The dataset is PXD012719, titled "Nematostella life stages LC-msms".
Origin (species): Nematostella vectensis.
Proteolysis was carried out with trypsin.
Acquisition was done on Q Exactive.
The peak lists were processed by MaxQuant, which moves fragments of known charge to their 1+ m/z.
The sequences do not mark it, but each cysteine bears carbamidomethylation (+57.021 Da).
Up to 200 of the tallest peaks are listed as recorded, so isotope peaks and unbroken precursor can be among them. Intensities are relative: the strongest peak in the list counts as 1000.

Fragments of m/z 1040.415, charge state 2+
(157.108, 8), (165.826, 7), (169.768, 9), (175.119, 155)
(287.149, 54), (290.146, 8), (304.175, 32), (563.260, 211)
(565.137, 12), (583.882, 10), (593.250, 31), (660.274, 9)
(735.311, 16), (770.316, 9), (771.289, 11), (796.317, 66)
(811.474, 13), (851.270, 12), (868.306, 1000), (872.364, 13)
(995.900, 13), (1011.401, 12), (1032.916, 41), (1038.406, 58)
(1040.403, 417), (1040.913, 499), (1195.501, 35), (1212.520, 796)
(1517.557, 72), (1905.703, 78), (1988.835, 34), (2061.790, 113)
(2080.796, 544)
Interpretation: FRCECDPGWHGDLCDR, 90%
PTMs: only the fixed ones; Theoretical neutral mass: 2078.8145 Da; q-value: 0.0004; Taxon: Nematostella vectensis; Stretches of unproven order: F1-R2, C3-E4, C5-D6, P7-W9, G11-D12, L13-C14
Ions assigned: 175.119 (y1); 290.146 (y2); 563.260 (y4); 735.311 (y6); 872.364 (y7); 1212.520 (y10); 304.175 (b2); 593.250 (b4); 868.306 (b6); 1517.557 (b12); 1905.703 (b15); 157.108 (y1-18); 660.274 (y5-18); 1195.501 (y10-17); 287.149 (b2-17); 851.270 (b6-17); 565.137 (CECD internal)